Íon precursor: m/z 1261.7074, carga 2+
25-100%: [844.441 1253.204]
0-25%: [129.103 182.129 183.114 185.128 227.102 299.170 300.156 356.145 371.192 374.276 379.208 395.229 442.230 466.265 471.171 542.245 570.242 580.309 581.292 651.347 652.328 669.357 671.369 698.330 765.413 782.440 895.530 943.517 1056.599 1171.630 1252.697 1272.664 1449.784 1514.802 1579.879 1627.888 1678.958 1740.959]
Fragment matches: 129.10 y1-H2O, 185.13 AL internal, 227.10 PE internal, 299.17 b3, 300.16 LAD internal, 356.15 PEE internal, 371.19 ALAD internal, 374.28 y3, 395.23 b4-NH3, 466.27 b5-NH3, 471.17 PEED internal, 570.24 PEEDV internal, 580.31 b6-H2O, 581.29 b6-NH3, 651.35 b7-H2O, 652.33 b7-NH3, 669.36 b7, 698.33 PEEDVK internal, 765.41 b8-NH3, 782.44 b8, 844.44 y7, 895.53 b9, 943.52 y8, 1056.60 y9, 1171.63 y10, 1252.70 precursor-H2O++, 1253.20 precursor-NH3++, 1272.66 y11, 1449.78 b14-NH3, 1514.80 y13, 1627.89 y14, 1678.96 b16, 1740.96 y15
Best match: QVALADAILINKTDLVPEEDVKK 99%
Modified residues: none
Elemental formula: C112H192N28O37
Precursor mass error: -0.0 ppm
Explained intensity: 88%
Bond coverage: 11 of 22
Residues whose order the peaks leave open: Q1-A3, L4-A7, N11-K12, P17-D20, V21-K23

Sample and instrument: Species sampled: Homo sapiens. Enzyme used for proteolysis: trypsin. Fragmentation technique: HCD.